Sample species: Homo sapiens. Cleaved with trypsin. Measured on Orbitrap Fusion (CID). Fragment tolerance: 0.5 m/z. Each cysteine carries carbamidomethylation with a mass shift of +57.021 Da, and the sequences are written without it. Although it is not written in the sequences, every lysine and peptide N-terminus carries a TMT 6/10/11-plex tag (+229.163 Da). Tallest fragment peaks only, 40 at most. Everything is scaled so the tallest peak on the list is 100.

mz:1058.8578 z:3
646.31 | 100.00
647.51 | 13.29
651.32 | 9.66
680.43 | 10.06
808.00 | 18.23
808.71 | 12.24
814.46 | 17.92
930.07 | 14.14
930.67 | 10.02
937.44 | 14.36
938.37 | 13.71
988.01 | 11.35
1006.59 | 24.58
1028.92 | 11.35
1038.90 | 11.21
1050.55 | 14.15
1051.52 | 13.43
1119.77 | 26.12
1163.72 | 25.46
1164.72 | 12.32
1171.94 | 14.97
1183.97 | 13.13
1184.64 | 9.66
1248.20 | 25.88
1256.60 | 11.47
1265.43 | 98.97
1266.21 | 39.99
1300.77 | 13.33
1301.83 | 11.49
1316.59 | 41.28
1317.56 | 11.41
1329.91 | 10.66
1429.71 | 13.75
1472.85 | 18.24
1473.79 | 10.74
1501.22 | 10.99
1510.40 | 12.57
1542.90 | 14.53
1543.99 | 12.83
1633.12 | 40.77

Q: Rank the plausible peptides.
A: {"MGLDPACQVDIICGDHLLEQYQTLR": 0.99}

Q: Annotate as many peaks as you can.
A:
b4: 646.31
y21²⁺: 1265.43
b10: 1316.59
y13: 1633.12
b18²⁺: 1119.77
b20²⁺: 1248.20
y9: 1163.72
b16²⁺: 1006.59
y12: 1472.85
y13-H2O²⁺: 808.00
b6: 814.46
b12: 1542.90
y7: 937.44
y8: 1050.55
y15²⁺: 930.07
b11: 1429.71
y10: 1300.77
b19²⁺: 1183.97
b12+i: 1543.99
y9+i: 1164.72
y10+i: 1301.83
b10+i: 1317.56
b24²⁺: 1501.22
y12+i: 1473.79
b21²⁺: 1329.91
y5: 680.43

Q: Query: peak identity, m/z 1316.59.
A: The peak at m/z 1316.59 is b10: the first 10 residues (MGLDPACQVD), charge 1+.

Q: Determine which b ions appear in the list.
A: b4, b6, b10, b11, b12, b16, b18, b19, b20, b21 and b24.

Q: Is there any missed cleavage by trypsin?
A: None.

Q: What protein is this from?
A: Polycomb group RING finger protein 6 (PCGF6, Q9BYE7), residues 296 to 320.